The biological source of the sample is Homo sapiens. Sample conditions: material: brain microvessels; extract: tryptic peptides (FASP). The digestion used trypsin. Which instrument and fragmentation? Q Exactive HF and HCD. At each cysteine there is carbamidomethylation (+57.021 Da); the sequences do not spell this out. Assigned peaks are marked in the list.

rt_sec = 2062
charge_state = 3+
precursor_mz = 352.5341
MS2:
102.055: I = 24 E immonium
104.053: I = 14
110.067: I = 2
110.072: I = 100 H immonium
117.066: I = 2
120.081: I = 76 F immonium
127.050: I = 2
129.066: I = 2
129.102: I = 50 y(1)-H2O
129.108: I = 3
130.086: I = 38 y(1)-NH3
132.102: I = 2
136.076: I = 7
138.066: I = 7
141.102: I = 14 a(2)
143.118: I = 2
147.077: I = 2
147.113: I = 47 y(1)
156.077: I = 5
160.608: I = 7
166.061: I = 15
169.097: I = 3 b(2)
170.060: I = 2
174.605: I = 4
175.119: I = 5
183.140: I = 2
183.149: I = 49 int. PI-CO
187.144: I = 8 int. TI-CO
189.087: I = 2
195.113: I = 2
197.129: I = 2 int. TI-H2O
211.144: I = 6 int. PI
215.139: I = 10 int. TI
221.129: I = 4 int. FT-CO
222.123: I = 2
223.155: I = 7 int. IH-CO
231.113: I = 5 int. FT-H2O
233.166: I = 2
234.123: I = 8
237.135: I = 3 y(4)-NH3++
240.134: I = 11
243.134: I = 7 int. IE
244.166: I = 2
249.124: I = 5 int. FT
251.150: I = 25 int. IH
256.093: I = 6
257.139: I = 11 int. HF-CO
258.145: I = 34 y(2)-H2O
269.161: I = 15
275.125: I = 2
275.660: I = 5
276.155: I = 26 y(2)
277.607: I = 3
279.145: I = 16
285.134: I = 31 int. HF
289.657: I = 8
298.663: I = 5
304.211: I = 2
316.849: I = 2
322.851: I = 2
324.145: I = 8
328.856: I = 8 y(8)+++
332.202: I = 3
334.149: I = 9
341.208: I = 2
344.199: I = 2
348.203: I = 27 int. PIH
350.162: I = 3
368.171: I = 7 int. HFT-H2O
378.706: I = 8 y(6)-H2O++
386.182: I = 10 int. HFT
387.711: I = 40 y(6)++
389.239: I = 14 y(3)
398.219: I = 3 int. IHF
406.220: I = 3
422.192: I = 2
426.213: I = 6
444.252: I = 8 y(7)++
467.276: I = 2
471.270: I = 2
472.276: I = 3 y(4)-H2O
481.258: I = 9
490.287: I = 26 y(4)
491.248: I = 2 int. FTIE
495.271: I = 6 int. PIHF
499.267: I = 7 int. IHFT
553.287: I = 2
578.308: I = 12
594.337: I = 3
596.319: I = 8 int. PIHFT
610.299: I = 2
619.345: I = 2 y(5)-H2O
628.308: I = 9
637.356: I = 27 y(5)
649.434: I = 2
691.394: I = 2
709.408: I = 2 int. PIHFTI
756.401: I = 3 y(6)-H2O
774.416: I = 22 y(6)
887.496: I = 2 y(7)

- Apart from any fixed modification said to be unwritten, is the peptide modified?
  No.

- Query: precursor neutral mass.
  The m/z less the proton mass (1.00728), all multiplied by 3, is 1054.580 Da.

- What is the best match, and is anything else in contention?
  APIHFTIEK
Chance of being right: 99%